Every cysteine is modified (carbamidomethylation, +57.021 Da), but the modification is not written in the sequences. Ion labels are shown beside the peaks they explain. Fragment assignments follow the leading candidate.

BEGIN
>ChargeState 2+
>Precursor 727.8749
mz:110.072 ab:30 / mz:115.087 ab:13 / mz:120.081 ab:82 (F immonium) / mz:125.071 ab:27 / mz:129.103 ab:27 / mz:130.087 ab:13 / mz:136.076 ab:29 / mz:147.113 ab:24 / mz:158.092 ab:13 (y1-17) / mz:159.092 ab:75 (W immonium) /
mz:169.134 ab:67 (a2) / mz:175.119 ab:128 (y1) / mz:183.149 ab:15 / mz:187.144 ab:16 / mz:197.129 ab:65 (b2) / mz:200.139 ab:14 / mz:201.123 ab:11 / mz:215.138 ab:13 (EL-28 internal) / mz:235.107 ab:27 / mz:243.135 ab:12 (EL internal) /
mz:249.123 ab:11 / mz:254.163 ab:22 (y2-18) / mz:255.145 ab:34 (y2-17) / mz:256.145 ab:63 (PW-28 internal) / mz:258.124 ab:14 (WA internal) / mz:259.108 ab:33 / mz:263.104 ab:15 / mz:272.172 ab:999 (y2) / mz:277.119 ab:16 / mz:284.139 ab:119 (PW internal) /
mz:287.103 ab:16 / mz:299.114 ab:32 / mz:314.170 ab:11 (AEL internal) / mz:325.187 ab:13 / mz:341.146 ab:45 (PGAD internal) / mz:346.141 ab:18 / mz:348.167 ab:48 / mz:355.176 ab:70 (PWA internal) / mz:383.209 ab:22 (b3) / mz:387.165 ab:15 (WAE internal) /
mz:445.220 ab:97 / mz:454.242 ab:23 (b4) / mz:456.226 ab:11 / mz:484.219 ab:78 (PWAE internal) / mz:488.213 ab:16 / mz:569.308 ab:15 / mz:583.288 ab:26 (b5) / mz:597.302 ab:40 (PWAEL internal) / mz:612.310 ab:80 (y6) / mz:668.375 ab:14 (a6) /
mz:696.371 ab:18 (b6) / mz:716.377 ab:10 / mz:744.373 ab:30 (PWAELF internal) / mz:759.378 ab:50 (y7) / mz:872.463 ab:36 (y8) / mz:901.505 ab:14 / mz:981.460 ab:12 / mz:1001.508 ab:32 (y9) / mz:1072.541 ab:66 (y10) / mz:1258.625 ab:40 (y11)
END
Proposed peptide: VPWAELFPGADPR 99%
Modified residues: none | Molecular formula: C69H99N17O18 | Error: -0.1 ppm | Intensity explained: 79% | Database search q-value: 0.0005 | Observed mass: 1453.735 Da

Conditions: Species listed for the study: Spodoptera frugiperda and Trichoplusia ni. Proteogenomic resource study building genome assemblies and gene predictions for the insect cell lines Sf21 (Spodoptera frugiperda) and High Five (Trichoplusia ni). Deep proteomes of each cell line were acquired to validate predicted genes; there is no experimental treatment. Conditions of this sample: strain: Sf21; material: cells; extract: tryptic peptides, high pH reversed-phase prefractionated; method: MaxQuant Andromeda peak list, HCD FTMS. Peptides were produced with trypsin as the protease. Multiply charged fragments may be listed at their singly charged m/z, since the data were charge-deconvoluted.